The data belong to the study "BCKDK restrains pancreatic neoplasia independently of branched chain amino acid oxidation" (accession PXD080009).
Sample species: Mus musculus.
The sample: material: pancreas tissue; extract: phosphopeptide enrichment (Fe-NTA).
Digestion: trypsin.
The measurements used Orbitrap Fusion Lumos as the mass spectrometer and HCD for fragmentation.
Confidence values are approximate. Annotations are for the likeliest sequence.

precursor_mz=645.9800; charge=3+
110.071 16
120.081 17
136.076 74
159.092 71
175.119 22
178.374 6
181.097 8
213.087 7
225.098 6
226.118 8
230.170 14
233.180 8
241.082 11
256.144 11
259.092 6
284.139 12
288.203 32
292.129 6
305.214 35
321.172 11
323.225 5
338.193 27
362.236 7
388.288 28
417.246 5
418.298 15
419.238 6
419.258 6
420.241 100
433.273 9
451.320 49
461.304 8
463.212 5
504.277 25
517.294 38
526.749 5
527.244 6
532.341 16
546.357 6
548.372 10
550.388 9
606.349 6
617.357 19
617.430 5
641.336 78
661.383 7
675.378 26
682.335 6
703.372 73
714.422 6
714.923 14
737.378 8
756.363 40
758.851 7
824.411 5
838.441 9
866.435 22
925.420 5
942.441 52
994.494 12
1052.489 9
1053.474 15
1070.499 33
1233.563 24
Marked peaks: {"175.119": "y1", "288.203": "y2", "417.246": "y3", "504.277": "y4", "641.336": "y5", "321.172": "y5²⁺", "756.363": "y6", "942.441": "y7", "1070.499": "y8", "1233.563": "y9", "758.851": "y11²⁺", "420.241": "b1", "517.294": "b2", "703.372": "b3", "866.435": "b4", "994.494": "b5", "925.420": "y7-NH3", "463.212": "y7-NH3²⁺", "1052.489": "y8-H2O", "1053.474": "y8-NH3", "526.749": "y8-H2O²⁺", "527.244": "y8-NH3²⁺", "675.378": "a3", "838.441": "a4", "225.098": "int. HS", "256.144": "int. PW-CO", "284.139": "int. PW", "292.129": "int. YQ", "110.071": "imm H", "136.076": "imm Y", "159.092": "imm W", "305.214": "whole tag"}
First choice: (+304.21)-DPWYQWDHSELR [secure, 99%]
Modifications: a TMTpro tag on the N-terminus; Chemical formula: C83[13C]7H123N21[15N]2O25; Monoisotopic mass: 1934.9236 Da; Precursor error: -2.8 ppm; Share of listed intensity explained: 71%; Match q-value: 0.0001; Neutral mass: 1934.918 Da; Order not shown by the fragments: none